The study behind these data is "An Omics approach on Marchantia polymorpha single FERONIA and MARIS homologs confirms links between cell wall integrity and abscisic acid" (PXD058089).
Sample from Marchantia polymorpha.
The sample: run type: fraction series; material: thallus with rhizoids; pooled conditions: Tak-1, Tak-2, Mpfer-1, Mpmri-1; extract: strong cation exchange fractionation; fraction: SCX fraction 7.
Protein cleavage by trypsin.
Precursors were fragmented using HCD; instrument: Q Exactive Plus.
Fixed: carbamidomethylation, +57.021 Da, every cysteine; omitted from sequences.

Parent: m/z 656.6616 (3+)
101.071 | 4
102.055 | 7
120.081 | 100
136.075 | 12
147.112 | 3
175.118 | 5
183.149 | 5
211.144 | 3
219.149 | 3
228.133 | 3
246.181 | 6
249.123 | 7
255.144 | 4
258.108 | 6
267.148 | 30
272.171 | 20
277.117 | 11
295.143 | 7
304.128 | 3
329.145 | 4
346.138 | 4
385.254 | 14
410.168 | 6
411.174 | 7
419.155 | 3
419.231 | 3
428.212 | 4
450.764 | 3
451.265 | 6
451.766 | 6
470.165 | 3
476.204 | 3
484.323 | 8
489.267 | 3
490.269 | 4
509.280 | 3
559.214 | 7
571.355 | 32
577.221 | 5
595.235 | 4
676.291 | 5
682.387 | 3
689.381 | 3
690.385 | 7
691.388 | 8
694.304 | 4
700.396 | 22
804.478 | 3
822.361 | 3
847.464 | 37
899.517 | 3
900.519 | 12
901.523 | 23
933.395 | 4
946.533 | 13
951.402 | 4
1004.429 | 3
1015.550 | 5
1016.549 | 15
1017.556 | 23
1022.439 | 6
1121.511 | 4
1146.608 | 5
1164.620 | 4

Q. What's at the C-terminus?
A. Arginine, written R.

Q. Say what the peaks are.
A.
175.118: y1 +R
272.171: y2 +P
385.254: y3 +L
484.323: y4 +V
571.355: y5 +S
700.396: y6 +E
847.464: y7 +F
946.533: y8 +V
1146.608: y10 +EA
595.235: b6
694.304: b7 +V
822.361: b8 +Q
951.402: b9 +E
1022.439: b10 +A
1121.511: b11 +V
255.144: y2-NH3
682.387: y6-H2O
419.155: b4-H2O
577.221: b6-H2O
676.291: b7-H2O
933.395: b9-H2O
1004.429: b10-H2O
102.055: a1
183.149: LP-CO internal
211.144: LP internal
228.133: VQ internal
249.123: FE-CO internal
258.108: QE internal
277.117: FE internal
329.145: QEA internal
428.212: AVQE internal
101.071: imm. Q
120.081: imm. F
136.075: imm. Y

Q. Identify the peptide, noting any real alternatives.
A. EGYSSAVQEAVFESVLPR (0.99)

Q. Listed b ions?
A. b6, b7, b8, b9, b10 and b11.